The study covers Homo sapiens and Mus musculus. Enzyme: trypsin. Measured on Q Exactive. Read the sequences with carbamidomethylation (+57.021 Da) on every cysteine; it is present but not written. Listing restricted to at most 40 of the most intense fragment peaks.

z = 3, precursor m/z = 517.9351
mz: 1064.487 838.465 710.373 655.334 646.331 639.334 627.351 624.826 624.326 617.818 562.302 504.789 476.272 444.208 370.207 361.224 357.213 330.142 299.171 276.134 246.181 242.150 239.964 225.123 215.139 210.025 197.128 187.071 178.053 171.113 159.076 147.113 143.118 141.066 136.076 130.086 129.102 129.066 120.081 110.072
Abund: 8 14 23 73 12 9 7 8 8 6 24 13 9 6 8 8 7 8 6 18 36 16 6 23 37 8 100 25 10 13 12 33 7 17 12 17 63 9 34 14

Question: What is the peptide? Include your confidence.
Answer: ELGEDGLKAYTEVK
Probability: 99%

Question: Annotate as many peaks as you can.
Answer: 147.113 = y1, 246.181 = y2, 476.272 = y4, 639.334 = y5, 710.373 = y6, 838.465 = y7, 504.789 = y9 2+, 562.302 = y10 2+, 655.334 = y12 2+, 129.102 = y1-H2O, 130.086 = y1-NH3, 357.213 = y3-H2O, 617.818 = y11-H2O 2+, 646.331 = y12-H2O 2+, 225.123 = b2-H2O, 215.139 = a2, 143.118 = int. LG-CO, 159.076 = int. GE-CO, 171.113 = int. LG, 187.071 = int. GE, 136.076 = Imm-Y

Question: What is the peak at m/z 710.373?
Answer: Peak at m/z 710.373, assigned y6: the last 6 residues (AYTEVK), charge 1+.

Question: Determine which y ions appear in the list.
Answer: y1, y2, y4, y5, y6, y7, y9, y10 and y12.

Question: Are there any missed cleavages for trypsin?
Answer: Cleavage did not occur after K8; the total is 1.

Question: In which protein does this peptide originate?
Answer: Aldehyde dehydrogenase X, mitochondrial (ALDH1B1, P30837, Homo sapiens), residues 493 to 506.